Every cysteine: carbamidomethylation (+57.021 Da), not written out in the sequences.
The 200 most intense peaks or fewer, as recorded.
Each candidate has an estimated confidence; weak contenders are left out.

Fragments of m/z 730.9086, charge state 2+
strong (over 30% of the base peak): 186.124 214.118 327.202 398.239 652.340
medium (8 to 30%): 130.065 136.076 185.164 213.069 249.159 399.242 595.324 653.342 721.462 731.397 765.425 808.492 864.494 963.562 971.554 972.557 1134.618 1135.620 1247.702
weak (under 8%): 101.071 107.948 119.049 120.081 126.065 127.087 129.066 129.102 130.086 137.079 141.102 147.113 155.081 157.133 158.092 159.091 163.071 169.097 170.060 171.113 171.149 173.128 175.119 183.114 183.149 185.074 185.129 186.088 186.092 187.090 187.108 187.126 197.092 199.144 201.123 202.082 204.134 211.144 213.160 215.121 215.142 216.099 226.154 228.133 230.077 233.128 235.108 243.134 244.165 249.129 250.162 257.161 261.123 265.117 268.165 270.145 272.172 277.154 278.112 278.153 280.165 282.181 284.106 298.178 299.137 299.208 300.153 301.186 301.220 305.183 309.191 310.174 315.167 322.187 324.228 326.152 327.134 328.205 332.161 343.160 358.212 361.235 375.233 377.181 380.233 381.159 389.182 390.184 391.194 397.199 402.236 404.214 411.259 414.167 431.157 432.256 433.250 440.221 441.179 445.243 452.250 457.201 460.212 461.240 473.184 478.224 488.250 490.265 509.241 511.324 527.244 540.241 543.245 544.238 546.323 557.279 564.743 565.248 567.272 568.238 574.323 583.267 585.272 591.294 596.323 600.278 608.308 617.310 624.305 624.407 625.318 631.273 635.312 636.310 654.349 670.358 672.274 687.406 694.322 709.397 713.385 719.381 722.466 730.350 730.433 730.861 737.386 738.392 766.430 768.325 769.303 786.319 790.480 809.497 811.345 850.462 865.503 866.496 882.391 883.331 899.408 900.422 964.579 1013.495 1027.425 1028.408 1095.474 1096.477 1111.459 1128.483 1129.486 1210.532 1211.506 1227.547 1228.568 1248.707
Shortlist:
1) NVLYYSPLIPGPK (prob. 99%)
Chemical formula: C71H109N15O18
Calculated mass: 1459.8075 Da
Precursor error: -3.3 ppm
Bonds covered: 11 of 12
Source protein: Uncharacterized protein (PBR_1689, D8DVT1)
Stretches of unproven order: N1-V2
Peak assignments: 127.09 -> int. PG-CO, 129.10 -> y1-H2O, 130.09 -> y1-NH3, 136.08 -> imm. Y, 137.08 -> imm. Y M+1, 147.11 -> y1, 155.08 -> int. PG, 183.15 -> int. PL-CO, 185.16 -> int. VL-CO, 186.12 -> a2, 187.13 -> a2 M+1, 197.09 -> b2-NH3, 211.14 -> int. PL, 213.16 -> int. VL, 214.12 -> b2, 215.12 -> b2 M+1, 226.15 -> y2-H2O, 244.17 -> y2, 249.16 -> int. LY-CO, 250.16 -> int. LY-CO M+1, 268.17 -> int. IPG, 277.15 -> int. LY, 280.17 -> int. SPL-H2O, 298.18 -> int. SPL, 299.14 -> int. YY-CO, 299.21 -> a3, 301.19 -> y3, 309.19 -> b3-H2O, 310.17 -> b3-NH3, 324.23 -> int. PLI, 327.13 -> int. YY, 327.20 -> b3, 328.21 -> b3 M+1, 361.24 -> y7 2+, 398.24 -> y4, 399.24 -> y4 M+1, 411.26 -> int. SPLI, 414.17 -> int. YYS, 461.24 -> int. YSPL, 490.27 -> b4, 511.32 -> y5, 624.41 -> y6, 635.31 -> b5-H2O, 636.31 -> b5-H2O M+1, 721.46 -> y7, 722.47 -> y7 M+1, 790.48 -> y8-H2O, 808.49 -> y8, 809.50 -> y8 M+1, 971.55 -> y9, 972.56 -> y9 M+1, 1134.62 -> y10, 1135.62 -> y10 M+1, 1247.70 -> y11, 1248.71 -> y11 M+1
Likely co-fragmented peptide: LEDDAQNLNDVVVIGYGTVR, charge 3, m/z 730.71; its peaks: 175.12 -> y1, 243.13 -> b2, 375.23 -> y3, 432.26 -> y4, 473.18 -> b4, 652.34 -> y6, 765.43 -> y7, 864.49 -> y8, 899.41 -> b8, 963.56 -> y9, 1128.48 -> b10, 1227.55 -> b11

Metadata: The sample is from Segatella baroniae B14. Sample conditions: strain: B14; material: cells; medium: M2-B. Proteins were subjected to digestion with trypsin. The measurements used Q Exactive HF as the mass spectrometer and HCD for fragmentation.